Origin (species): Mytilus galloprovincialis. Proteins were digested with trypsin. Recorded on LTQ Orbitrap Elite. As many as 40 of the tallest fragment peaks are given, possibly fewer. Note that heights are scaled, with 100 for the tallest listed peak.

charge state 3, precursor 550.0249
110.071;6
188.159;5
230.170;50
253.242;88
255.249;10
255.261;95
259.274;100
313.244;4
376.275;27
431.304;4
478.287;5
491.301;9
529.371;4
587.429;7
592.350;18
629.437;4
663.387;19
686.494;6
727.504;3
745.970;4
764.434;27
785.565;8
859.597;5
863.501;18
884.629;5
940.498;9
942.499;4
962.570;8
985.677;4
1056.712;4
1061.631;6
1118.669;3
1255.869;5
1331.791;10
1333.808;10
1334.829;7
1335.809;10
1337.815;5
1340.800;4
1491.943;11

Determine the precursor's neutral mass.
1647.053 Da, the result of (m/z minus 1.00728) times 3.

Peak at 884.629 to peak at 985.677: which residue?
The difference is 101.048, which corresponds to threonine (T), residue mass 101.048.

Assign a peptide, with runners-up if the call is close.
(tmt)-K(tmt)VVVTATDK(tmt)
Confidence in the match: almost certain, 99%

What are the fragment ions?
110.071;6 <n/a>
188.159;5 <n/a>
230.170;50 <whole tag>
253.242;88 <n/a>
255.249;10 <n/a>
255.261;95 <n/a>
259.274;100 <n/a>
313.244;4 <n/a>
376.275;27 <y1>
431.304;4 <n/a>
478.287;5 <n/a>
491.301;9 <y2>
529.371;4 <n/a>
587.429;7 <b1>
592.350;18 <y3>
629.437;4 <n/a>
663.387;19 <y4>
686.494;6 <b2>
727.504;3 <n/a>
745.970;4 <n/a>
764.434;27 <y5>
785.565;8 <b3>
859.597;5 <n/a>
863.501;18 <y6>
884.629;5 <b4>
940.498;9 <n/a>
942.499;4 <n/a>
962.570;8 <y7>
985.677;4 <b5>
1056.712;4 <b6>
1061.631;6 <y8>
1118.669;3 <n/a>
1255.869;5 <n/a>
1331.791;10 <n/a>
1333.808;10 <n/a>
1334.829;7 <n/a>
1335.809;10 <n/a>
1337.815;5 <n/a>
1340.800;4 <n/a>
1491.943;11 <n/a>

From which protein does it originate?
Uncharacterized protein (MGAL_10B081996, A0A8B6C387), residues 450 to 458.

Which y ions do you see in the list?
y1, y2, y3, y4, y5, y6, y7 and y8.

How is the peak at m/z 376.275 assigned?
That's y1 at m/z 376.275, in other words the last residue (K), charge 1+.

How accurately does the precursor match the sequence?
The theoretical value, m/z 550.0253, yields a relative error of -0.6 ppm.